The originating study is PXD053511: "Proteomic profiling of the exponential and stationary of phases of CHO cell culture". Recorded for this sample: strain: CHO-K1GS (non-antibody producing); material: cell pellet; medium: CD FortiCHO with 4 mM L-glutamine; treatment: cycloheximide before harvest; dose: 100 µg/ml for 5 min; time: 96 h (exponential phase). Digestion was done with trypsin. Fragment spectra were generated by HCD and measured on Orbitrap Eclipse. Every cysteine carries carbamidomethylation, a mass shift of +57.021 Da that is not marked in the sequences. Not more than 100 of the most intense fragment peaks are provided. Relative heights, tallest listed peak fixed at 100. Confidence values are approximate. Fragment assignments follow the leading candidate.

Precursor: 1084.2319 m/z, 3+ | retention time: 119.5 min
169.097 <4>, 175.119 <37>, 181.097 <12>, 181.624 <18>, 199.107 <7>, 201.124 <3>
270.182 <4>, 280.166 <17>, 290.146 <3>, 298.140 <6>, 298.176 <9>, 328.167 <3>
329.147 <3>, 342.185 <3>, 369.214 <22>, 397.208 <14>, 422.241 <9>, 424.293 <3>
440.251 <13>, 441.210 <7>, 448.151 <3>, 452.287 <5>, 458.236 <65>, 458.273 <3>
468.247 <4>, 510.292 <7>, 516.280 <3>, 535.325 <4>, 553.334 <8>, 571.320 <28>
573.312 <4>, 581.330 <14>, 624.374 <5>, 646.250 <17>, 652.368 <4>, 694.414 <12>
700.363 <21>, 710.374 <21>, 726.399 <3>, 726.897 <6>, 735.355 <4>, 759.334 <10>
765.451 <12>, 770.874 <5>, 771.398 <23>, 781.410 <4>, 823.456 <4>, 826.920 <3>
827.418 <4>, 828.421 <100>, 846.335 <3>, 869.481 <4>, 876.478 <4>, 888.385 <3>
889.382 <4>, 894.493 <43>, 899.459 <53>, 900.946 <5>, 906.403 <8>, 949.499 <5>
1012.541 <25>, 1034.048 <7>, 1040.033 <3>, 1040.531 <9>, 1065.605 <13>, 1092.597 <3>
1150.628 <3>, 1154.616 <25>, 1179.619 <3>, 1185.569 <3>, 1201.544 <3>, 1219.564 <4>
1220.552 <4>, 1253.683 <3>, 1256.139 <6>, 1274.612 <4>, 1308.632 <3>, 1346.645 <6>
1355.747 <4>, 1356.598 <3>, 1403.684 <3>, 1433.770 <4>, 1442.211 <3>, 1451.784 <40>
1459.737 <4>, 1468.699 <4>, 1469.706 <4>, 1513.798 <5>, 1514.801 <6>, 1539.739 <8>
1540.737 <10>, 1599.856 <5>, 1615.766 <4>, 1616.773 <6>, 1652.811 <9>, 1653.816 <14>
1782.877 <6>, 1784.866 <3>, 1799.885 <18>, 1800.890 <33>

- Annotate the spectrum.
  175.12 -> y1; 290.15 -> y2; 181.10 -> y3^2+; 458.24 -> y4; 571.32 -> y5; 700.36 -> y6; 771.40 -> y7; 828.42 -> y8; 899.46 -> y9; 1012.54 -> y10; 1154.62 -> y12; 1253.68 -> y13; 1451.78 -> y15; 726.40 -> y15^2+; 452.29 -> b5; 581.33 -> b6; 694.41 -> b7; 765.45 -> b8; 894.49 -> b9; 1092.60 -> b11; 1179.62 -> b12; 1539.74 -> b15; 1652.81 -> b16; 1799.89 -> b17; 441.21 -> y4-NH3; 1433.77 -> y15-H2O; 876.48 -> b9-H2O; 1782.88 -> b17-NH3; 424.29 -> a5; 553.33 -> a6; 169.10 -> int AP; 199.11 -> int PT; 201.12 -> int TV; 280.17 -> int PTV-H2O; 298.14 -> int AEP; 298.18 -> int PTV; 329.15 -> int AGAE; 369.21 -> int PTVA; 397.21 -> int PGLE; 440.25 -> int PTVAA; 448.15 -> int SNMD; 510.29 -> int PGLEI; 646.25 -> int PTSNMD; 726.90 -> y15^2+ iso1; 1540.74 -> b15 iso1; 1653.82 -> b16 iso1; 1800.89 -> b17 iso1

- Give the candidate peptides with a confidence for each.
  1. LAPGLEIAEPTSNMDLFPTVAALAGAELPADR | 99%